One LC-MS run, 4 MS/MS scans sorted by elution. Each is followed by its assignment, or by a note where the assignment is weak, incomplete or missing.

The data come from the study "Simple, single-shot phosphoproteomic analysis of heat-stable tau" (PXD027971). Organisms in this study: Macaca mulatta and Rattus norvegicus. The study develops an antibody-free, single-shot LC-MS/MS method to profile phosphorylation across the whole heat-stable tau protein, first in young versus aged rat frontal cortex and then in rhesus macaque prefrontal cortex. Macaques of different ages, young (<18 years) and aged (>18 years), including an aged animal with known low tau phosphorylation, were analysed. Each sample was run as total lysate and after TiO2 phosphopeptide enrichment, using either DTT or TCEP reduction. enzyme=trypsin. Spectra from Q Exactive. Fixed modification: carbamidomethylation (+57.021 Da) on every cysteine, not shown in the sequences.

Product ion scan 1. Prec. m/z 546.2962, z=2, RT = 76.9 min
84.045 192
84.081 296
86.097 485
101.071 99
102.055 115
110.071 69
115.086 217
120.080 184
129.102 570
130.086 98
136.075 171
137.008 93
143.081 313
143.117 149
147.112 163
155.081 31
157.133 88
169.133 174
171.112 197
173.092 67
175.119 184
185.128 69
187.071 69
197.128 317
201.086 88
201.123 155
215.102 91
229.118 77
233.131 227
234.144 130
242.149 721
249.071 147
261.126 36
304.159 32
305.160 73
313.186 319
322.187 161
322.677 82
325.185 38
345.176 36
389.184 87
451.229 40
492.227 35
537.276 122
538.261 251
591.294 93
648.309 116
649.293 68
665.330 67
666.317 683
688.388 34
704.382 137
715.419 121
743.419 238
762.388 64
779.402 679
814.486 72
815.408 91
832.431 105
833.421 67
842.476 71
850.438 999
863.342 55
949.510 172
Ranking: {"AAVAIQSQ[Deamidated]FR": 0.95}
Chemical formula: C48H78N14O15 | Monoisotopic mass: 1090.5771 Da | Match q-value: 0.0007 | Order not shown by the fragments: none
Fragment assignments: y7 at 850.438 | b3 at 242.149 | y5 at 666.317 | y6 at 779.402 | imm. L/I at 86.097 | b4 at 313.186 | b2 at 143.081 | y4 at 538.261 | a2 at 115.086 | int AV at 171.112 | imm. Q-NH3 at 84.045 | y1 at 175.119 | imm. F at 120.080 | y8 at 949.510 | y2 at 322.187 | int AV-CO at 143.117 | y5-H2O at 648.309 | y7-H2O at 832.431 | imm. Q at 101.071 | int AI-CO at 157.133 | y2-NH3 at 305.160 | int AI at 185.128 | y5-NH3 at 649.293 | y3 at 451.229

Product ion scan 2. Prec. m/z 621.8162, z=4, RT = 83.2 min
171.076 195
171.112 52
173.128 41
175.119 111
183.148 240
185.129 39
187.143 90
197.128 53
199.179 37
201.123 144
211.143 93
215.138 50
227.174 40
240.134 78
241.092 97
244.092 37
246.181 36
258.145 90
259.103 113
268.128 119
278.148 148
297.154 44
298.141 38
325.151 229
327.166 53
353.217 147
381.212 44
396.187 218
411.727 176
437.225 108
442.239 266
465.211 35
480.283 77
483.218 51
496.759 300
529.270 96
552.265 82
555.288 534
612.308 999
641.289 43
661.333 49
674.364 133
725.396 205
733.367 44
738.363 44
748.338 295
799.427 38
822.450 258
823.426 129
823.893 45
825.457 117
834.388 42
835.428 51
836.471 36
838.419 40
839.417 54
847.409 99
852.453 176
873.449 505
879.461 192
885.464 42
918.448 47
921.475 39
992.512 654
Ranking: {"GPP[Oxidation]GSAGTPGKDGLNGLP[Oxidation]GPIGP[Oxidation]P[Oxidation]GPR": 0.45, "GP[Oxidation]PGSAGTPGKDGLNGLP[Oxidation]GPIGP[Oxidation]P[Oxidation]GPR": 0.20, "something else": 0.35}
Fragment assignments under the best match: y6 at 612.308 | y10 at 992.512 | y5 at 555.288 | y10++ at 496.759 | y4 at 442.239 | y8 at 822.450 | int PI-CO at 183.148 | b4 at 325.151 | y7 at 725.396 | int P[Oxidation]G at 171.076 | y9 at 879.461 | y8++ at 411.727 | y5++ at 278.148 | b3 at 268.128 | y1 at 175.119 | int PI at 211.143 | a3 at 240.134 | int AGTP at 327.166 | int GL at 171.112 | b6 at 483.218 | b17-NH3++ at 738.363 | int LP[Oxidation]GP at 381.212 | a4 at 297.154 | b8 at 641.289 | y6-NH3++ at 298.141 | b6-H2O at 465.211

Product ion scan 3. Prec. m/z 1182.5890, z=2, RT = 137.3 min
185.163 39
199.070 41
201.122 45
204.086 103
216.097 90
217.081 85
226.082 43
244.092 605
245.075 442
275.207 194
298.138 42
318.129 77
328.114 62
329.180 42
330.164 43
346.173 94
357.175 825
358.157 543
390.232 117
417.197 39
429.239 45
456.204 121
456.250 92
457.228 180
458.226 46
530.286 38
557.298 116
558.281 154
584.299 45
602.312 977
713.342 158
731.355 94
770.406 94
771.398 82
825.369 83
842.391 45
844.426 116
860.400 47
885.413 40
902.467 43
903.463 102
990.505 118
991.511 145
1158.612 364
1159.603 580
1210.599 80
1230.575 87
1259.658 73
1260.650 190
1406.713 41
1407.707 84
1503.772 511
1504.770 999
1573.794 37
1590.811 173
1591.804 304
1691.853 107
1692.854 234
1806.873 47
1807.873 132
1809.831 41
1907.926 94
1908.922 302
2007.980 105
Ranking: {"NEIVTDTSPFTPAFLQ[Deamidated]PDDKK": 0.99}
Chemical formula: C106H162N24O37 | Monoisotopic mass: 2363.1533 Da | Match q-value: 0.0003 | Order not shown by the fragments: N1-E2, P12-A13, P17-D18
Fragment assignments: y13 at 1504.770 | y5 at 602.312 | b3 at 357.175 | b2 at 244.092 | y10 at 1159.603 | y14 at 1591.804 | y17 at 1908.922 | y15 at 1692.854 | y2 at 275.207 | y11 at 1260.650 | y6-H2O at 713.342 | y8 at 991.511 | y16 at 1807.873 | y3 at 390.232 | y7 at 844.426 | b5 at 557.298 | y18 at 2007.980 | y6 at 731.355 | int PFT at 346.173 | b4 at 456.250 | a2 at 216.097 | int TD at 217.081 | y12 at 1407.707 | int TDT at 318.129 | int PDD at 328.114 | b8 at 860.400 | y5-H2O at 584.299 | int VT at 201.122 | b8-H2O at 842.391 | b2-H2O at 226.082 | a3 at 329.180 | int TD-H2O at 199.070 | int VTDT at 417.197 | y14-H2O at 1573.794

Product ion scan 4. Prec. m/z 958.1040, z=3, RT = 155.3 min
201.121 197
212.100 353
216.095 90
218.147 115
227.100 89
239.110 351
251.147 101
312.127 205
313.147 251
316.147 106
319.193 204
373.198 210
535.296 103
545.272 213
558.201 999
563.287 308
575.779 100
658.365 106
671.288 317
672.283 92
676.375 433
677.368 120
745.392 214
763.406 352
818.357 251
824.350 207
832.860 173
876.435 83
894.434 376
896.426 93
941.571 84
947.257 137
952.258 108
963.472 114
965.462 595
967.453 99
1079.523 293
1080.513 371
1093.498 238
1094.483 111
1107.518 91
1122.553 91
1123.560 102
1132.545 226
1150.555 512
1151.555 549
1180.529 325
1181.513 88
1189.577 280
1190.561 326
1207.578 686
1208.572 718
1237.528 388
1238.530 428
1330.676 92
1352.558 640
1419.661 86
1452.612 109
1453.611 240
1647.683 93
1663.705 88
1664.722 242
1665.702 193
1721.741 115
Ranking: {"HTGPGILSMANAGPNTNGS[Phospho]QFFICTAK isolated at M+1": 0.85, "HTGPGILSMANAGPNTNGSQFFICT[Phospho]AK isolated at M+1": 0.15}
Chemical formula: C120H188N35O41PS2 | Monoisotopic mass: 2870.2881 Da | Order not shown by the fragments: H1-T2, G3-I6, P14-N15, S19-C24, A26-K27
Fragment assignments under the best match: b13 iso1 at 1208.572 | b13 at 1207.578 | y11 at 1352.558 | b10 at 965.462 | b12 iso1 at 1151.555 | b12 at 1150.555 | b7 at 676.375 | y10 at 1238.530 | b9 at 894.434 | int PN at 212.100 | b8 at 763.406 | b2 at 239.110 | b13-NH3 at 1190.561 | b6 at 563.287 | b11 at 1079.523 | b13-H2O at 1189.577 | int PNT at 313.147 | y14 at 1664.722 | y12 at 1453.611 | b12-H2O at 1132.545 | b8-H2O at 745.392 | b6-H2O at 545.272 | b8-H2O++ at 373.198 | y14-NH3++ at 824.350 | y3 at 319.193 | y2-NH3 at 201.121 | y14++ at 832.860 | y15 at 1721.741 | y2 at 218.147 | b7-H2O at 658.365 | a6 at 535.296 | b12++ at 575.779 | y14-NH3 at 1647.683 | int NT at 216.095 | y9 at 1181.513 | b9-H2O at 876.435